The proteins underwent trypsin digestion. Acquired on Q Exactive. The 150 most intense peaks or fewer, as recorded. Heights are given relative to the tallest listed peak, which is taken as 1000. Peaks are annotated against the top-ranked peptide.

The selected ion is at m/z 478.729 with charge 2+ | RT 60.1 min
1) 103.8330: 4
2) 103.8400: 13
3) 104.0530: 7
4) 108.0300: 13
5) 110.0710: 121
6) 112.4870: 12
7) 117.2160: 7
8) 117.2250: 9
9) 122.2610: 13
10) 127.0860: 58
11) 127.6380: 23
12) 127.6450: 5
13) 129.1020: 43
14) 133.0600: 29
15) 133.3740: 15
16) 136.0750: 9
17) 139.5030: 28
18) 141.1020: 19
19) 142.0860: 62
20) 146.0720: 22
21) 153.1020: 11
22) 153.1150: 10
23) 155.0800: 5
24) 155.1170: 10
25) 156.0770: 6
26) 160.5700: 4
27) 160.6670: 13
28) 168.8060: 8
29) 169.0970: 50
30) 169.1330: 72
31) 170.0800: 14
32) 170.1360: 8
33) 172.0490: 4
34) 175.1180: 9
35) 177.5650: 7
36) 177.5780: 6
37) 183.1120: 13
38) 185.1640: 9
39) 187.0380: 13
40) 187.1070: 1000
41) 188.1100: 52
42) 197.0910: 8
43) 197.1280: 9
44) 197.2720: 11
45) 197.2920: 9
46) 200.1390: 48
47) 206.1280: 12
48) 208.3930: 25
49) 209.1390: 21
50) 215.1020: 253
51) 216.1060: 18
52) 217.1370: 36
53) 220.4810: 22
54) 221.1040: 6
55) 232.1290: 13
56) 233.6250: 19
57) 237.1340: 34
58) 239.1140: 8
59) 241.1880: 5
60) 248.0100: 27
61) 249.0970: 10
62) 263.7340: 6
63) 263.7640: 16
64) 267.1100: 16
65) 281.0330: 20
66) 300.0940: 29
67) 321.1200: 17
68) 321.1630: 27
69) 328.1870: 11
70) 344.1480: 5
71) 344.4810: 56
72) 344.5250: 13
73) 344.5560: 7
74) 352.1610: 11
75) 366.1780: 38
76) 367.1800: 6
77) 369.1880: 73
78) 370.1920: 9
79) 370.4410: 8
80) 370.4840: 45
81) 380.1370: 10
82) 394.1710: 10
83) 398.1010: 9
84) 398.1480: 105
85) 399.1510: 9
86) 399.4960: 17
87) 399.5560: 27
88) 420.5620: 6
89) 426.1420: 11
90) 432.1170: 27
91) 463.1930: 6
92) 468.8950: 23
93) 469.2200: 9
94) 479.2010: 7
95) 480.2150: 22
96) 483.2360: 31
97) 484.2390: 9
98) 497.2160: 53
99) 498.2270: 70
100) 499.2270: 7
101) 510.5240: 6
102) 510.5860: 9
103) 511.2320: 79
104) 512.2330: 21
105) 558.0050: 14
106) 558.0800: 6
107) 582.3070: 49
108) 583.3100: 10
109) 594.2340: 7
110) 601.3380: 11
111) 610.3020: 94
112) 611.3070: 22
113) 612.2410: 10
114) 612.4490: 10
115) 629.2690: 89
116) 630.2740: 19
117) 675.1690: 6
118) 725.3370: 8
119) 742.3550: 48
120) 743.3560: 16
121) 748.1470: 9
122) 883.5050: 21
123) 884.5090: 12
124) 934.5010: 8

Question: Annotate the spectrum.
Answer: 133.06 is y1 +N; 232.13 is y2 +V; 369.19 is y3 +H; 498.23 is y4 +E; 629.27 is y5 +M; 742.36 is y6 +L; 215.10 is b2 +DV; 328.19 is b3 +L; 352.16 is y3-NH3; 612.24 is y5-NH3; 197.09 is b2-H2O; 187.11 is a2; 209.14 is internal HV-CO; 237.13 is internal HV; 239.11 is internal EH-CO; 249.10 is internal EH-H2O; 267.11 is internal EH; 366.18 is internal EHV; 380.14 is internal MEH-H2O; 398.15 is internal MEH; 497.22 is internal MEHV; 511.23 is internal LMEH; 104.05 is Imm-M; 110.07 is Imm-H; 188.11 is a2 iso1; 216.11 is b2 iso1; 367.18 is internal EHV iso1; 370.19 is y3 iso1; 399.15 is internal MEH iso1; 499.23 is y4 iso1; 512.23 is internal LMEH iso1; 630.27 is y5 iso1; 743.36 is y6 iso1

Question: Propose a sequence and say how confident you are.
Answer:
  DVLMEHVN: almost certain

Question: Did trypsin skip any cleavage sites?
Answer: Count: 0.

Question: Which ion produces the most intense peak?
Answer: The peak at m/z 187.1070 is assigned to a2, which represents the first 2 residues (DV), charge 1+, minus CO.